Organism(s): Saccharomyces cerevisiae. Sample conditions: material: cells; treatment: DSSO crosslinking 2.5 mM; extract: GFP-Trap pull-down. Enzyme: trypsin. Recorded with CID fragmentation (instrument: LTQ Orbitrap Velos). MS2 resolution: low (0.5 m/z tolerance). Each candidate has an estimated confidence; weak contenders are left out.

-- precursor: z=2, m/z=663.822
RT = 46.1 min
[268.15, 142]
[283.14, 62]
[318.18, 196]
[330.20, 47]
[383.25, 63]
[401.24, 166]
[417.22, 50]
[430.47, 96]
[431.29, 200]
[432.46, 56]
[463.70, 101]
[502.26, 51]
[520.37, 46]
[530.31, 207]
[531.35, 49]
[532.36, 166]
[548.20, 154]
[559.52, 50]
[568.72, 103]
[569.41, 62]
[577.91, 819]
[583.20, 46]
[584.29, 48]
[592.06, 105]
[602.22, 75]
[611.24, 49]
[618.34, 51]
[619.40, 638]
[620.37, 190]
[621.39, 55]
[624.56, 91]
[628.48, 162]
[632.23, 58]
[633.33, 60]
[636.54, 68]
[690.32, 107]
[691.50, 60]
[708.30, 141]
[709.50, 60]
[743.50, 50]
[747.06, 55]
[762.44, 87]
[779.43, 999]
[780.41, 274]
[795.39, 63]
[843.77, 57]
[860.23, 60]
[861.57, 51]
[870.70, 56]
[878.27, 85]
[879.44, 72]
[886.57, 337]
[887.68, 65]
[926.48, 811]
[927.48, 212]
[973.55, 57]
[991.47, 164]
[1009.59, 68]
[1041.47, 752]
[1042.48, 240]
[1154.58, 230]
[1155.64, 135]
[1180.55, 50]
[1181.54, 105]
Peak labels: 268.15 (b3-H2O) | 318.18 (y3) | 383.25 (b4-H2O) | 401.24 (b4) | 431.29 (y4) | 432.46 (y4 M+1) | 463.70 (y8^2+) | 520.37 (a5) | 530.31 (b5-H2O) | 531.35 (b5-H2O M+1) | 532.36 (y5) | 548.20 (b5) | 577.91 (y10^2+) | 619.40 (y6) | 620.37 (y6 M+1) | 628.48 (y11^2+) | 690.32 (b6-H2O) | 691.50 (b6-H2O M+1) | 708.30 (b6) | 709.50 (b6 M+1) | 762.44 (y7-NH3) | 779.43 (y7) | 780.41 (y7 M+1) | 795.39 (b7) | 926.48 (y8) | 927.48 (y8 M+1) | 991.47 (b9-H2O) | 1009.59 (b9) | 1041.47 (y9) | 1042.48 (y9 M+1) | 1154.58 (y10) | 1155.64 (y10 M+1) | 1180.55 (b11)
Match: ATLDFC[Carbamidomethyl]STLGNK [high, 99%]
Molecular formula: C56H91N15O20S | Monoisotopic mass: 1325.6286 Da | Intensity explained: 77% | Bonds covered: 10 of 11 | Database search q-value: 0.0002 | Residues the ladder does not order: G10-N11